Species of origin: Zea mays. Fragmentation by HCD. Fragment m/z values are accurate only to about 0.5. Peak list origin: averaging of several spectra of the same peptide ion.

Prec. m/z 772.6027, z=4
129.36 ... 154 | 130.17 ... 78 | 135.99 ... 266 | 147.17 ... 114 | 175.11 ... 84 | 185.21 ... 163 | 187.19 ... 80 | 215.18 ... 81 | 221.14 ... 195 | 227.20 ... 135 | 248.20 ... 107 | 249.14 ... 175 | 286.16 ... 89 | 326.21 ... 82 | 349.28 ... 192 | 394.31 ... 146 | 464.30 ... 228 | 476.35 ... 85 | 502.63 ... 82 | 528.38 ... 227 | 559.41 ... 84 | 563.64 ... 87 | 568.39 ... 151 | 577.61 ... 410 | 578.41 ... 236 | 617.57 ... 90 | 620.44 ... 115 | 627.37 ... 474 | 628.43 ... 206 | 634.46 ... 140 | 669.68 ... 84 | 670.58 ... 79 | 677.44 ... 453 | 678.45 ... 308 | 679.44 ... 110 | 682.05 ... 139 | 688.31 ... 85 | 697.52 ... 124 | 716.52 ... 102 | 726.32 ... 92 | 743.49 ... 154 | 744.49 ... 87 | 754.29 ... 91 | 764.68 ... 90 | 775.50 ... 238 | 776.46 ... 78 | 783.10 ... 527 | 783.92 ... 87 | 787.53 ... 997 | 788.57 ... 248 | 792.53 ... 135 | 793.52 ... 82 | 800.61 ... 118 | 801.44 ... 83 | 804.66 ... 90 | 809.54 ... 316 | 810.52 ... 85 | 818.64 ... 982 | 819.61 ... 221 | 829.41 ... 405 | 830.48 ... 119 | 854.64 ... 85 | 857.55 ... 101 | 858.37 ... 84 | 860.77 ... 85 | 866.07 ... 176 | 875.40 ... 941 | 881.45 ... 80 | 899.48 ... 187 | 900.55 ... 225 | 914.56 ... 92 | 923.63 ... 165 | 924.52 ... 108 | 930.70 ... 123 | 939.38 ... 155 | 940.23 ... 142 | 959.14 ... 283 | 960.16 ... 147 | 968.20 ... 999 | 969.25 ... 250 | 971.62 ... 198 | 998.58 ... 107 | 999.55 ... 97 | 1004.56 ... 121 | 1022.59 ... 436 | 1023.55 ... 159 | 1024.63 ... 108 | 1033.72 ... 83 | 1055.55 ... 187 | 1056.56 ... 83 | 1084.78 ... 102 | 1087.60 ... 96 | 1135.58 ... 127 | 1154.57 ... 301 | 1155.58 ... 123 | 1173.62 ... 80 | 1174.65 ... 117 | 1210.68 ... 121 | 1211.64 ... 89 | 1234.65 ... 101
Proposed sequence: ELSEHTSDVHVQSDALEGMFTFYDTTK (high, 99%)
Formula: C134H199N33O49S; Bonds covered: 16 of 26; Stretches of unproven order: E1-D8, S13-D14, L16-E17, T21-F22
Identified fragments: y1 = 147.17; y2 = 248.20; y3 = 349.28; y4 = 464.30; y5 = 627.37; y7 = 875.40; y8 = 1022.59; y9++ = 577.61; y10 = 1210.68; b8 = 899.48; b9 = 998.58; b10 = 1135.58; b11 = 1234.65; b12++ = 682.05; b14++ = 783.10; b15++ = 818.64; b18++ = 968.20; b19++ = 1033.72; y8-H2O = 1004.56; b8-H2O = 881.45; b15-H2O++ = 809.54; a2 = 215.18; b6 or y18+++ = 697.52; imm. Y = 135.99; y5 isotope = 628.43; y8 isotope = 1023.55; y10 isotope = 1211.64